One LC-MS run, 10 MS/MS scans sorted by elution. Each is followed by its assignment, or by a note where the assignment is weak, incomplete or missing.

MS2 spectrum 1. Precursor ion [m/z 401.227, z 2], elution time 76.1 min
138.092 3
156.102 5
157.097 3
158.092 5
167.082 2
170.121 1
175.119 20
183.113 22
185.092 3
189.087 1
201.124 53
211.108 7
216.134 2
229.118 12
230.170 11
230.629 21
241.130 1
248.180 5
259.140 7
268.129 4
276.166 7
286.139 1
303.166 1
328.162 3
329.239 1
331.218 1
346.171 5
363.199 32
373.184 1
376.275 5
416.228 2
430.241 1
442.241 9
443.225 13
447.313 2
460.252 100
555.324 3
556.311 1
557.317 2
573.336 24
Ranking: {"(ac)-SVLTSPR": "25%", "something else": "75%"}
Observed mass: 800.439 Da
Explained peaks:
157.097 → int SP-28
158.092 → y1-17
167.082 → int SP-18
175.119 → y1
185.092 → int SP
189.087 → int TS
201.124 → a2
211.108 → b2-18
229.118 → b2
230.629 → y4(2+)
268.129 → int TSP-18
286.139 → int TSP
442.241 → y4-18
443.225 → y4-17
460.252 → y4
555.324 → y5-18
556.311 → y5-17
573.336 → y5

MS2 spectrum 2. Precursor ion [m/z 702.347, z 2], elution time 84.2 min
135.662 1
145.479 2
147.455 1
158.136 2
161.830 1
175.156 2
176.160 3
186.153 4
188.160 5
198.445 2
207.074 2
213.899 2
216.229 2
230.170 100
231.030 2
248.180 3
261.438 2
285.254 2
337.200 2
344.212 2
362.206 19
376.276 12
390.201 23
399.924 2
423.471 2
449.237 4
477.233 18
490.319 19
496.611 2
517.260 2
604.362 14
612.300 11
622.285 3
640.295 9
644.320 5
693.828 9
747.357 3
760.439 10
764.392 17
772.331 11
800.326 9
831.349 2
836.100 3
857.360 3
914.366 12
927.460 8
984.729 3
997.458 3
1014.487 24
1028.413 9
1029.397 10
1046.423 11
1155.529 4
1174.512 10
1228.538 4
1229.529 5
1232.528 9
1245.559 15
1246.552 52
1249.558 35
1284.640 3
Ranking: {"(tmt)-C(cam)SYC(cam)NNK(tmt)": "99%"}
Formula: C52[13C]8H96N14[15N]2O18S2; Calculated monoisotopic mass: 1402.6739 Da; Intensity explained: 59%; Cleavages seen: 6 of 6; Observed mass: 1402.679 Da
Explained peaks:
230.170 → whole tag
362.206 → a1
376.276 → y1
390.201 → b1
449.237 → a2
477.233 → b2
490.319 → y2
604.362 → y3
612.300 → a3
622.285 → b3-18
640.295 → b3
693.828 → prec-17(2+)
764.392 → y4
772.331 → a4
800.326 → b4
914.366 → b5
927.460 → y5
997.458 → y6-17
1014.487 → y6
1028.413 → b6

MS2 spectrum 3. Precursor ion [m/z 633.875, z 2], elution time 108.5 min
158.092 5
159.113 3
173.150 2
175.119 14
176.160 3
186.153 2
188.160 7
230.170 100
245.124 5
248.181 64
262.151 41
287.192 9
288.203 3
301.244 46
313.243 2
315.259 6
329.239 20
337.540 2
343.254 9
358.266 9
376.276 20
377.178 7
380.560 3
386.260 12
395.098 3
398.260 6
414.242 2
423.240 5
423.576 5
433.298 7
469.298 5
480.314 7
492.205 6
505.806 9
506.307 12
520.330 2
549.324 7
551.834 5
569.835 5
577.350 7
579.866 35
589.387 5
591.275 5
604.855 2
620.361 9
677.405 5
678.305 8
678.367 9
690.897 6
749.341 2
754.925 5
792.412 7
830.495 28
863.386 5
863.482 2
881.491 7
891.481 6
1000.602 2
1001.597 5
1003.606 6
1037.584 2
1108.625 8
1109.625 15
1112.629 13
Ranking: {"(tmt)-GVYENVK(tmt)": "90%"}
Formula: C52[13C]8H97N11[15N]2O16; Calculated monoisotopic mass: 1265.7385 Da; Intensity explained: 28%; Cleavages seen: 6 of 6; Observed mass: 1265.735 Da
Explained peaks:
230.170 → whole tag
287.192 → b1
358.266 → a2
376.276 → y1
386.260 → b2
549.324 → b3
589.387 → y3
678.367 → b4
792.412 → b5
863.482 → y5-18
881.491 → y5
891.481 → b6

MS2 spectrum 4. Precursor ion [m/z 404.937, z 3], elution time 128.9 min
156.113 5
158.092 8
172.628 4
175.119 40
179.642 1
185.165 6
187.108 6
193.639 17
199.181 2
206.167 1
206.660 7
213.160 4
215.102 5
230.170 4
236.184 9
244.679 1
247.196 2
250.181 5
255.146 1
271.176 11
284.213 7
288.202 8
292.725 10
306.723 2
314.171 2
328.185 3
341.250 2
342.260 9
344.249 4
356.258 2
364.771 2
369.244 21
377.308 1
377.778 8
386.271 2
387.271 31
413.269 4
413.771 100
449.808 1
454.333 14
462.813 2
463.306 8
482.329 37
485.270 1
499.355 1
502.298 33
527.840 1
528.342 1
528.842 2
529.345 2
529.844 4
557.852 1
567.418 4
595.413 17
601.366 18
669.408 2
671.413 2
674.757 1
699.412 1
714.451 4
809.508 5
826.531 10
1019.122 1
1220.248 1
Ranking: {"(tmt)-RLIVDVIR": "99%"}
Formula: C52[13C]4H102N15[15N]O13; Calculated monoisotopic mass: 1211.7917 Da; Intensity explained: 73%; Cleavages seen: 7 of 7; Observed mass: 1211.789 Da
Explained peaks:
158.092 → y1-17
175.119 → y1
185.165 → int IV-28
187.108 → int VD-28
193.639 → b1(2+)
213.160 → int IV
215.102 → int VD
230.170 → whole tag
250.181 → b2(2+)
271.176 → y2-17
288.202 → y2
306.723 → b3(2+)
314.171 → int VDV
328.185 → int IVD
356.258 → b4(2+)
386.271 → b1
387.271 → y3
413.771 → b5(2+)
463.306 → b6(2+)
482.329 → b2-17
485.270 → y4-17
499.355 → b2
502.298 → y4
595.413 → b3-17
601.366 → y5
714.451 → y6
809.508 → b5-17
826.531 → b5

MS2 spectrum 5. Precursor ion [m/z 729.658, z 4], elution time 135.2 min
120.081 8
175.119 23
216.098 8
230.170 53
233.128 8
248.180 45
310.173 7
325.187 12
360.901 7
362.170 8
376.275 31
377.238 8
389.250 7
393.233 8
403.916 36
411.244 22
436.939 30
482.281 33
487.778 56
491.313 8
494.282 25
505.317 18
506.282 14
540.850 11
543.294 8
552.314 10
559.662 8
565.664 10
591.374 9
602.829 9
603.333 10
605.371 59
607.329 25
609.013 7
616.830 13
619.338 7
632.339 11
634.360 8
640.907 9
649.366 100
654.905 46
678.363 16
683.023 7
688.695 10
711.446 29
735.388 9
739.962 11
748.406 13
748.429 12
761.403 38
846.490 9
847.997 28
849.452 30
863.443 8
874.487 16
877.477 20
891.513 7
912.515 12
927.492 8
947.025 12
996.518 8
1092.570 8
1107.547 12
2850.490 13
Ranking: {"(tmt)-LSHGK(tmt)VEVIGTDESQEVPYTIR": "90%"}
Formula: C123[13C]8H213N31[15N]2O41; Calculated monoisotopic mass: 2914.5806 Da; Intensity explained: 49%; Cleavages seen: 14 of 21; Observed mass: 2914.603 Da
Explained peaks:
175.119 → y1
216.098 → int SQ
230.170 → whole tag
325.187 → y5(2+)
360.901 → b6(3+)
362.170 → int PYT
389.250 → y3
403.916 → b7(3+)
436.939 → b8(3+)
491.313 → b5(2+)
540.850 → b6(2+)
552.314 → y4
565.664 → b12(3+)
605.371 → b7(2+)
632.339 → y5-17
649.366 → y5
654.905 → b8(2+)
711.446 → b9(2+)
739.962 → b10(2+)
748.429 → y6
847.997 → b12(2+)
877.477 → y7
912.515 → b13(2+)
947.025 → b14-18(2+)
1092.570 → y9

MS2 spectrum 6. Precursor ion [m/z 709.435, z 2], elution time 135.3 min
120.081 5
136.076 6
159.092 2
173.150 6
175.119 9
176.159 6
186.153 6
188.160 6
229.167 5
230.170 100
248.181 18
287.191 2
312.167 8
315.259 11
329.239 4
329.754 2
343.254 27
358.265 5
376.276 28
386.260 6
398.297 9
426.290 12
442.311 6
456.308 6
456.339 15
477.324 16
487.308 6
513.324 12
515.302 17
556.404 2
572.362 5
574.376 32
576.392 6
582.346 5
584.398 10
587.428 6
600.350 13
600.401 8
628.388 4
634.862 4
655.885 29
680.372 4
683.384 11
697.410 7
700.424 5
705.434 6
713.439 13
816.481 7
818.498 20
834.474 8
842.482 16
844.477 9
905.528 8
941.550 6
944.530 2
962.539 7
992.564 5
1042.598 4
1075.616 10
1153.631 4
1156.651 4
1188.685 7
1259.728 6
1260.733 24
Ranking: {"(tmt)-LLQEEVTK(tmt)": "99%"}
Formula: C58[13C]8H114N12[15N]2O19; Calculated monoisotopic mass: 1416.8594 Da; Intensity explained: 43%; Cleavages seen: 7 of 7; Observed mass: 1416.855 Da
Explained peaks:
230.170 → whole tag
315.259 → a1
343.254 → b1
358.265 → y1-18
376.276 → y1
456.339 → b2
477.324 → y2
556.404 → a3
576.392 → y3
584.398 → b3
705.434 → y4
713.439 → b4
834.474 → y5
842.482 → b5
941.550 → b6
944.530 → y6-18
962.539 → y6
1042.598 → b7
1075.616 → y7

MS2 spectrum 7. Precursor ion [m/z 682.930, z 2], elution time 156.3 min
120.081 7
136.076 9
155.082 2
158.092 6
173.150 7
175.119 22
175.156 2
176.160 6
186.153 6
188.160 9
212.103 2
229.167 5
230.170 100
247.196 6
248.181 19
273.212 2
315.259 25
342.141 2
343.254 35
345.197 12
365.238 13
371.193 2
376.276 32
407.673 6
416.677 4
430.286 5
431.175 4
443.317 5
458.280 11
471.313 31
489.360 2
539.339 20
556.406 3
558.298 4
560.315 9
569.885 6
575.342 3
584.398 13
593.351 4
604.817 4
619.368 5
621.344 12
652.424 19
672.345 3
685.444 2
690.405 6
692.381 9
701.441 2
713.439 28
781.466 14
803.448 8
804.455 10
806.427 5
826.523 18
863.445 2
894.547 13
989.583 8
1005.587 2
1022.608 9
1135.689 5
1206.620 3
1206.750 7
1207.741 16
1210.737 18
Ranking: {"(tmt)-LQLELYK(tmt)": "99%"}
Formula: C59[13C]8H111N11[15N]2O16; Calculated monoisotopic mass: 1363.8481 Da; Intensity explained: 56%; Cleavages seen: 6 of 6; Observed mass: 1363.845 Da
Explained peaks:
136.076 → Imm-Y
230.170 → whole tag
315.259 → a1
343.254 → b1
371.193 → int QLE
376.276 → y1
443.317 → a2
471.313 → b2
539.339 → y2
556.406 → a3
584.398 → b3
652.424 → y3
685.444 → a4
713.439 → b4
781.466 → y4
826.523 → b5
894.547 → y5
989.583 → b6
1005.587 → y6-17
1022.608 → y6

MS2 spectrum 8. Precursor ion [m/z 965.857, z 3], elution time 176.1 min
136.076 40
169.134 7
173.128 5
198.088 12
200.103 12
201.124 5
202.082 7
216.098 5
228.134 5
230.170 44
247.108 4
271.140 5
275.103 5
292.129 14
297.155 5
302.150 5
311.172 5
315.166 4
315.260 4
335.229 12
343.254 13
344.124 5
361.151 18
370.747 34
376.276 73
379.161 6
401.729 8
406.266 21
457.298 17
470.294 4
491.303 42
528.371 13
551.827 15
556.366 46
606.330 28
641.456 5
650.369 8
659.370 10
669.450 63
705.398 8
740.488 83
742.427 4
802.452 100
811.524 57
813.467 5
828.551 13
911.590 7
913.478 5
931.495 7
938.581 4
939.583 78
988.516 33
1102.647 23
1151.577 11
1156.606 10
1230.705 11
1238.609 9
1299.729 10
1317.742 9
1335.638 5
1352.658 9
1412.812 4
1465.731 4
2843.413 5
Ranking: {"(tmt)-INVLAAQYQSLLNSYGEPVDDK(tmt)": "99%"}
Formula: C124[13C]8H209N29[15N]2O41; Calculated monoisotopic mass: 2894.5431 Da; Intensity explained: 85%; Cleavages seen: 21 of 21; Observed mass: 2894.549 Da
Explained peaks:
136.076 → Imm-Y
173.128 → int SL-28
198.088 → int QS-18
200.103 → int AQ
201.124 → int SL
202.082 → int NS
216.098 → int QS
228.134 → int LN
230.170 → whole tag
271.140 → int AAQ
292.129 → int QY
297.155 → int LNS-18
315.166 → int LNS
315.260 → a1
343.254 → b1
361.151 → int YQS-18
376.276 → y1
379.161 → int YQS
401.729 → y5(2+)
457.298 → b2
491.303 → y2
528.371 → a3
556.366 → b3
606.330 → y3
641.456 → a4
669.450 → b4
705.398 → y4
740.488 → b5
802.452 → y5
811.524 → b6
911.590 → a7
913.478 → y6-18
931.495 → y6
939.583 → b7
988.516 → y7
1102.647 → b8
1151.577 → y8
1230.705 → b9
1238.609 → y9
1299.729 → b10-18
1317.742 → b10
1335.638 → y10-17
1352.658 → y10
1412.812 → b11-18
1465.731 → y11

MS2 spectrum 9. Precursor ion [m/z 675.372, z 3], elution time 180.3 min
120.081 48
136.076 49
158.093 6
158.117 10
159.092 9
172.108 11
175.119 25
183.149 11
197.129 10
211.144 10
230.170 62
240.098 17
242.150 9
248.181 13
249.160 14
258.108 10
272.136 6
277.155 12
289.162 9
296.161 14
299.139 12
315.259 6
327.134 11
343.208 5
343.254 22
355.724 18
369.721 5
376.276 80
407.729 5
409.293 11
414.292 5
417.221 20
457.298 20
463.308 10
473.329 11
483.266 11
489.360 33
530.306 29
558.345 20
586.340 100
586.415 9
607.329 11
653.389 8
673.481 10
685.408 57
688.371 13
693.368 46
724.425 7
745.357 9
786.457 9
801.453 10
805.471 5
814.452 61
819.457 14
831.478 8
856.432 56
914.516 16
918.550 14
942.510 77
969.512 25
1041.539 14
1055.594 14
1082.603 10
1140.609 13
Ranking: {"(tmt)-LNEVEQLLYYLQNR": "99%"}
Formula: C89[13C]4H147N22[15N]O27; Calculated monoisotopic mass: 2023.0941 Da; Intensity explained: 64%; Cleavages seen: 13 of 13; Observed mass: 2023.094 Da
Explained peaks:
136.076 → Imm-Y
158.093 → y1-17
175.119 → y1
230.170 → whole tag
240.098 → int EQ-18
242.150 → int QL
249.160 → int LY-28
258.108 → int EQ
272.136 → y2-17
277.155 → int LY
289.162 → y2
299.139 → int YY-28
315.259 → a1
327.134 → int YY
343.254 → b1
417.221 → y3
457.298 → b2
530.306 → y4
558.345 → a3
586.340 → b3
685.408 → b4
693.368 → y5
786.457 → a5
814.452 → b5
856.432 → y6
914.516 → a6
942.510 → b6
969.512 → y7
1055.594 → b7
1082.603 → y8

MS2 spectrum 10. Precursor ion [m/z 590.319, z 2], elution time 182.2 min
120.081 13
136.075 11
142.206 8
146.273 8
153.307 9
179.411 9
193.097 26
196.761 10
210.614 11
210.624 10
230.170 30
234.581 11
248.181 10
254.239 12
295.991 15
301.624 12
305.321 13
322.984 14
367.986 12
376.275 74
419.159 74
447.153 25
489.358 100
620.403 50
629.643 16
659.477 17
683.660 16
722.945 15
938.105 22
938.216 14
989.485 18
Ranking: none found
Observed mass: 1178.623 Da

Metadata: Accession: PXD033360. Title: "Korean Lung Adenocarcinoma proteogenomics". organism=Homo sapiens. Sample conditions: material: lung tissue; clinical group: never-smoker lung adenocarcinoma without EGFR or ALK alteration; extract: tryptic peptides, high-pH reversed-phase fraction, global proteome; fraction: 19. Protease for the digest: trypsin. MS instrument: Q Exactive | fragmentation: HCD.